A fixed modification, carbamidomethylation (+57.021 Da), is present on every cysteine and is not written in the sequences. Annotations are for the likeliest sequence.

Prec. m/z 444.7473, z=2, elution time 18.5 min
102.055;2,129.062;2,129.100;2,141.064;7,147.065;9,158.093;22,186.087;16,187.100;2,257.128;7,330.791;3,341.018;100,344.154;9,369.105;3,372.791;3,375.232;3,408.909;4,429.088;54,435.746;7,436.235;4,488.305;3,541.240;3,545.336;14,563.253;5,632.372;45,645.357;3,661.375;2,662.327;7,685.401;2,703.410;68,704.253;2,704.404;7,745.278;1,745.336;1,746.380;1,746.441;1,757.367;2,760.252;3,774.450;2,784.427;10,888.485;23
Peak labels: 158.093 = a2; 186.087 = b2; 257.128 = b3; 344.154 = b4; 375.232 = y3; 435.746 = parent-H2O(2+); 436.235 = parent-NH3(2+); 545.336 = y5; 632.372 = y6; 685.401 = y7-H2O; 703.410 = y7; 774.450 = y8; 888.485 = parent
Candidates, best first:
1) NAASGITVR - 99%
Modifications: none
Chemical formula: C36H65N13O13
Monoisotopic mass: 887.4825 Da
Intensity explained: 48%
Bonds covered: 5 of 8
From protein: Aminotransferase (CEY00_Acc15040, A0A2R6QTN0)
Location: 19-27
Protein's organism: Actinidia chinensis
Measured neutral mass: 887.480 Da
Order not shown by the fragments: G5-I6, T7-R9

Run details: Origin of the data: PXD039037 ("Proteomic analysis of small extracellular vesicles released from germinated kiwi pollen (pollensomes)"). The sample comes from Actinidia chinensis. Protein cleavage by trypsin. The measurements were made on TripleTOF 6600.